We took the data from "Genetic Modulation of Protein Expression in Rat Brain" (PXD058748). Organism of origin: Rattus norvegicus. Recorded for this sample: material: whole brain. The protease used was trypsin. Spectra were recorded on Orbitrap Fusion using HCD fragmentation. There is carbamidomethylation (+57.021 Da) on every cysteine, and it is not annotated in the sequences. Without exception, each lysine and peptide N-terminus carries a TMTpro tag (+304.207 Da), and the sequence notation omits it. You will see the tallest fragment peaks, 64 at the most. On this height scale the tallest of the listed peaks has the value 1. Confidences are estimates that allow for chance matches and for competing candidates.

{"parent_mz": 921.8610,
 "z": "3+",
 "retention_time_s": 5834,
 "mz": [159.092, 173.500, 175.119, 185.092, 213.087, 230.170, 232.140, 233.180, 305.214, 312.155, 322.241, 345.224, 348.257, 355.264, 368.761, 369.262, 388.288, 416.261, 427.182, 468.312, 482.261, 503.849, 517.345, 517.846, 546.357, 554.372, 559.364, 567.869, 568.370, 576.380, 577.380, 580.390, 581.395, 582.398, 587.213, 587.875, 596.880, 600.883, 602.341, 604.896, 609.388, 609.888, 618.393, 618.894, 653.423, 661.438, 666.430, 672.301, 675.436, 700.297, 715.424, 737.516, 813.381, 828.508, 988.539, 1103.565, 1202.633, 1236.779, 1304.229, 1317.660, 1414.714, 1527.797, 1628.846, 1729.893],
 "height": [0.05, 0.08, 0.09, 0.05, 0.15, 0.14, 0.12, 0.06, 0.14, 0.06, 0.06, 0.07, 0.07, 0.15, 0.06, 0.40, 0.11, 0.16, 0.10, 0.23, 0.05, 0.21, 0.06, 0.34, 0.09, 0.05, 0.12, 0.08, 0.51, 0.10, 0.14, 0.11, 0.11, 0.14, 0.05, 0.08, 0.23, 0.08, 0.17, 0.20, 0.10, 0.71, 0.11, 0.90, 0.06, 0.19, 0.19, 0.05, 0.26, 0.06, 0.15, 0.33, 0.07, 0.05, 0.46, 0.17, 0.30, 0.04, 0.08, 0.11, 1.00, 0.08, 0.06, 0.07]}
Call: KPTVTTIPDVDCLLWAIGR
Certainty: firm, 99%
Modifications: only the fixed ones | Mass error: -1.4 ppm | Species: Rattus norvegicus | Measured neutral mass: 2762.561 Da | Order not fixed by the main ion series: P2-T3
Fragment annotation: 175.119 -> y1, 232.140 -> y2, 345.224 -> y3, 416.261 -> y4, 602.341 -> y5, 715.424 -> y6, 828.508 -> y7, 988.539 -> y8, 1103.565 -> y9, 1202.633 -> y10, 1317.660 -> y11, 1414.714 -> y12, 1527.797 -> y13, 1628.846 -> y14, 1729.893 -> y15, 737.516 -> b1, 369.262 -> b1^2+, 468.312 -> b3^2+, 517.846 -> b4^2+, 568.370 -> b5^2+, 1236.779 -> b6, 618.894 -> b6^2+, 675.436 -> b7^2+, 559.364 -> b5-H2O^2+, 609.888 -> b6-H2O^2+, 666.430 -> b7-H2O^2+, 185.092 -> internal PD-CO, 213.087 -> internal PD, 312.155 -> internal PDV, 427.182 -> internal PDVD, 587.213 -> internal PDVDC, 700.297 -> internal PDVDCL, 159.092 -> imm(W), 305.214 -> whole tag